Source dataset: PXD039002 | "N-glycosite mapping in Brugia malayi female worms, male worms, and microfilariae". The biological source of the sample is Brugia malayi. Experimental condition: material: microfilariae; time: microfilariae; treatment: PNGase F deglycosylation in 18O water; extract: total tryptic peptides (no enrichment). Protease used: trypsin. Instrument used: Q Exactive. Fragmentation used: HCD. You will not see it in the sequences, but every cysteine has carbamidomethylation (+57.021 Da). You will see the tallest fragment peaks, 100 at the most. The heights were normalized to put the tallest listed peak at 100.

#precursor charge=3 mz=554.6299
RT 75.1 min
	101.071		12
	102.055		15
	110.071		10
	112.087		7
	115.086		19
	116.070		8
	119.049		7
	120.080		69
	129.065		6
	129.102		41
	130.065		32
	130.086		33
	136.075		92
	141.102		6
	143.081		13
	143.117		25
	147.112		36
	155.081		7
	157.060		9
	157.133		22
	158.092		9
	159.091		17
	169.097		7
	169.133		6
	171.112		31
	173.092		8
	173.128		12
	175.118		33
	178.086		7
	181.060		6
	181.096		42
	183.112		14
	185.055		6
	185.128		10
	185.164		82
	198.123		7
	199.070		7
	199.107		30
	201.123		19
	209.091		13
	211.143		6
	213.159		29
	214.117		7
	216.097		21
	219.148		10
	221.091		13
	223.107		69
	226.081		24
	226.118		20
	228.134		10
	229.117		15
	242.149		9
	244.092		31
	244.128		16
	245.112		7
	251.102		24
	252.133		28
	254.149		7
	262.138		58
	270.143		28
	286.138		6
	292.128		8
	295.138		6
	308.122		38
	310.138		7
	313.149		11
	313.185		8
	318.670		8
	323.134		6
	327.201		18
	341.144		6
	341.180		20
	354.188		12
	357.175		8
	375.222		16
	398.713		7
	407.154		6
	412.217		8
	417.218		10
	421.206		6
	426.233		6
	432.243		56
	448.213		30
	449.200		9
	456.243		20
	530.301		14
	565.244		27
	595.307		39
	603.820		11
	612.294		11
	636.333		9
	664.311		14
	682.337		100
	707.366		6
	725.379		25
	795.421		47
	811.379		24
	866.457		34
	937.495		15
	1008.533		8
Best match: VINEPTAAALSYGLDK
Probability: 99%
Precursor mass error: +0.4 ppm
Backbone bonds with an ion: 13 of 15
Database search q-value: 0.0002
Protein match: Bm13662, isoform a (bma-hsp-6, A0A0H5S7C6)
Position in protein: 207-222
Protein's organism: Brugia malayi
Observed mass: 1660.868 Da
Stretches of unproven order: V1-I2, P5-T6
Labelled peaks:
* 102.055 = immonium E
* 129.102 = y1-H2O
* 130.086 = y1-NH3
* 136.075 = immonium Y
* 147.112 = y1
* 185.164 = a2
* 213.159 = b2
* 214.117 = internal-AAA
* 244.128 = y2-H2O
* 245.112 = y2-NH3
* 252.133 = internal-PTA-H2O
* 262.138 = y2
* 270.143 = internal-PTA
* 286.138 = internal-GLD
* 308.122 = internal-SYG
* 323.134 = internal-NEP-H2O
* 327.201 = b3
* 341.144 = internal-NEP
* 341.180 = internal-PTAA
* 357.175 = internal-INE
* 375.222 = y3
* 412.217 = internal-PTAAA
* 421.206 = internal-LSYG
* 432.243 = y4
* 449.200 = internal-YGLD
* 456.243 = b4
* 595.307 = y5
* 603.820 = y12(2+)
* 636.333 = b6-H2O
* 682.337 = y6
* 707.366 = b7-H2O
* 725.379 = b7
* 795.421 = y7
* 866.457 = y8
* 937.495 = y9
* 1008.533 = y10